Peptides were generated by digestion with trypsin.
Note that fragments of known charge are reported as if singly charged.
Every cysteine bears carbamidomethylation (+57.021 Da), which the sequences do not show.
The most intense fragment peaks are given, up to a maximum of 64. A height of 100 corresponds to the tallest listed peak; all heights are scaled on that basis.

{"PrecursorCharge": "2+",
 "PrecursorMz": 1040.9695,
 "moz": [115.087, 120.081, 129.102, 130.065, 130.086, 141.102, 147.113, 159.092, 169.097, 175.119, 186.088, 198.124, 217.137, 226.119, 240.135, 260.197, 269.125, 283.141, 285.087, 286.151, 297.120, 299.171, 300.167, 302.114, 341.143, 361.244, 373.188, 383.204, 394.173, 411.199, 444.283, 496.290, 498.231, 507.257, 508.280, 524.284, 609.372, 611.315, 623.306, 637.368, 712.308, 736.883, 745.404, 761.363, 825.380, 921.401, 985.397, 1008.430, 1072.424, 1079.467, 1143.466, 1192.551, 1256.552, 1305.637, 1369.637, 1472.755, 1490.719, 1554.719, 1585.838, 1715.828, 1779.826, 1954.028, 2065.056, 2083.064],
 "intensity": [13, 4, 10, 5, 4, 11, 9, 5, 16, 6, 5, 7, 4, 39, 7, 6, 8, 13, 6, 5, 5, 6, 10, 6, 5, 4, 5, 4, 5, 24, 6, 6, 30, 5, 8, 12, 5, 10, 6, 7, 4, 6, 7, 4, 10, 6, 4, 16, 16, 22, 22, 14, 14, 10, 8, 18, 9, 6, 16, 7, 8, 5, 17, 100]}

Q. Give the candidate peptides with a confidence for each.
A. WDPQGQLLASCSDDM[+15.9949]TLK (confident)

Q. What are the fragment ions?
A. PQGQ internal = 411.199; y10-CH4SO = 1079.467; y10 = 1143.466; y9 = 1072.424; y9-CH4SO = 1008.430; y11-CH4SO = 1192.551; PQG internal = 283.141; PQGQL internal = 524.284; y12-CH4SO = 1305.637; y1-H2O = 129.102; y14-CH4SO = 1490.719; y1 = 147.113; y12 = 1369.637; y16 = 1779.826; y4 = 508.280; PQGQLL internal = 637.368; y16-CH4SO = 1715.828; y5 = 623.306; y14 = 1554.719; y2 = 260.197; b2 = 302.114; y4-CH4SO = 444.283; y8-CH4SO = 921.401; GQL internal = 299.171; W immonium = 159.092; DPQ internal = 341.143; y1-NH3 = 130.086; y3 = 361.244; b6 = 712.308; y8 = 985.397; y7-CH4SO = 761.363

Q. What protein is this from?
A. F-box-like/WD repeat-containing protein TBL1XR1 (LOC118262406, A0A2H1WVR3, Spodoptera frugiperda), residues 349 to 366 (shared; other genes: 1).

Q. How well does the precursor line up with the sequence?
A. Using the theoretical m/z of 1040.9693, one obtains an error of +0.1 ppm.

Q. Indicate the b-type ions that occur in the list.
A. b2 and b6.